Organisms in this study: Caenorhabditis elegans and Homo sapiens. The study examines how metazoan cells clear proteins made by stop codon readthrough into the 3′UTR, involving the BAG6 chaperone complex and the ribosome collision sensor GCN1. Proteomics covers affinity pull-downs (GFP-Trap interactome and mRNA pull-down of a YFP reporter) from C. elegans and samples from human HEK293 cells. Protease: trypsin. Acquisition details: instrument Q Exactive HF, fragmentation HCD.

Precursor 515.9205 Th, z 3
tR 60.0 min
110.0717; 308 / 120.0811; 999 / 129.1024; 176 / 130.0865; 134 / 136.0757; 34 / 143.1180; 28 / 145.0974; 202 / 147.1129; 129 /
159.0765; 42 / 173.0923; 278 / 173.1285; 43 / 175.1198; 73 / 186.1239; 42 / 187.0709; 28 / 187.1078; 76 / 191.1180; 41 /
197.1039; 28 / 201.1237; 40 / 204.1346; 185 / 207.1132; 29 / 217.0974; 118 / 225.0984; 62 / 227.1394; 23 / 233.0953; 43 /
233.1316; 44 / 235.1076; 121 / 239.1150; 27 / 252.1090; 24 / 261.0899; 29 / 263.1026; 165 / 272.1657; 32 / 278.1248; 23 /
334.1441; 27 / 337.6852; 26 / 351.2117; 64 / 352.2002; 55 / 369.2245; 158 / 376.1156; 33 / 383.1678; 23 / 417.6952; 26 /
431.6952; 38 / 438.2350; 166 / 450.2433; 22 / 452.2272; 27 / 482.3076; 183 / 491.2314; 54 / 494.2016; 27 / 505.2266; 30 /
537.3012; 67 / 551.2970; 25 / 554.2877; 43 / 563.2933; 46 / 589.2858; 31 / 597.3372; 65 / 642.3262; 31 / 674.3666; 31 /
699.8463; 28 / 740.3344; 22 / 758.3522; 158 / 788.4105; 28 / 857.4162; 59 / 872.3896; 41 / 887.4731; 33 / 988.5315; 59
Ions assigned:
ion	m/z
y1	147.1129
y2	204.1346
y4	438.2350
y5	537.3012
y6	674.3666
y6²⁺	337.6852
y7	788.4105
y8	887.4731
y9	988.5315
y10²⁺	563.2933
y12²⁺	642.3262
y13²⁺	699.8463
b2	263.1026
b3	334.1441
b7	758.3522
b8	872.3896
b9²⁺	505.2266
y1-H2O	129.1024
y1-NH3	130.0865
y2-H2O	186.1239
y2-NH3	187.1078
y10-H2O²⁺	554.2877
b7-H2O	740.3344
a2	235.1076
int(AS)	159.0765
int(TV-CO)	173.1285
int(DA)	187.0709
int(SH-CO)	197.1039
int(TV)	201.1237
int(SH)	225.0984
int(HT)	239.1150
int(NH)	252.1090
int(VNHV)	450.2433
int(HTVN)	452.2272
immonium H	110.0717
immonium F	120.0811
Putative peptide: FDASHTVNHVSFGK, 99%
Formula: C69H100N20O21
From protein: Endoplasmic reticulum-Golgi intermediate compartment protein 3 (ergi-3, Q93878)
Neutral mass: 1544.740 Da
Residues whose order the peaks leave open: S11-F12